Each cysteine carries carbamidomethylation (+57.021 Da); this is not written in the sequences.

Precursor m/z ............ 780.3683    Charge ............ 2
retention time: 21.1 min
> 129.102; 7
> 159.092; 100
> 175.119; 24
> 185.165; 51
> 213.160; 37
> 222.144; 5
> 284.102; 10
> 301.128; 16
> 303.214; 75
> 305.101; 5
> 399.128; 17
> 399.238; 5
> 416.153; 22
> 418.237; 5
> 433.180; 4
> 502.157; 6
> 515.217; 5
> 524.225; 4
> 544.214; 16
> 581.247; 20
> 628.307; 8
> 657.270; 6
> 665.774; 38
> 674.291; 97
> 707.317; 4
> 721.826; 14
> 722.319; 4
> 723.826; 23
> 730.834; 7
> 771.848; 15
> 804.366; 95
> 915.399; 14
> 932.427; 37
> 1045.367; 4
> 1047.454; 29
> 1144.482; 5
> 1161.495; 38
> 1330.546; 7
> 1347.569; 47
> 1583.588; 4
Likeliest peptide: IVWNDQPCEDKR - firm
Calculated mass: 1558.7198 Da
Precursor mass error: +1.4 ppm
Explained intensity: 90%
From protein: C-type lectin domain-containing protein (PSYICH_LOCUS13217, A0A9P0D2A9)
Observed mass: 1558.722 Da
Interpreted peaks:
* 159.092 = immonium W
* 175.119 = y1
* 185.165 = a2
* 213.160 = b2
* 301.128 = int(WN)
* 303.214 = y2
* 399.238 = b3
* 416.153 = int(WND)
* 418.237 = y3
* 502.157 = int(PCED)
* 515.217 = y8-H2O^2
* 524.225 = y8^2
* 544.214 = int(WNDQ)
* 581.247 = y9^2
* 628.307 = b5
* 665.774 = y10-NH3^2
* 674.291 = y10^2
* 707.317 = y5
* 723.826 = y11^2
* 771.848 = parent-NH3^2
* 804.366 = y6
* 915.399 = y7-NH3
* 932.427 = y7
* 1047.454 = y8
* 1144.482 = y9-NH3
* 1161.495 = y9
* 1330.546 = y10-NH3
* 1347.569 = y10

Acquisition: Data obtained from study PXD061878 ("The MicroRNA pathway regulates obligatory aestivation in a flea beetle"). The sample analysed here came from Psylliodes chrysocephalus. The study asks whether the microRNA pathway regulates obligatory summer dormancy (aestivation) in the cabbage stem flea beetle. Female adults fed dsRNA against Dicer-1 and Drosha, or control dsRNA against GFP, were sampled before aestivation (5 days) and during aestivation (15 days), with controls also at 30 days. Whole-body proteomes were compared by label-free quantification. Conditions of this sample: material: whole body, adult females (pool of 4). Digestion: trypsin. Which instrument and fragmentation? Q Exactive and HCD.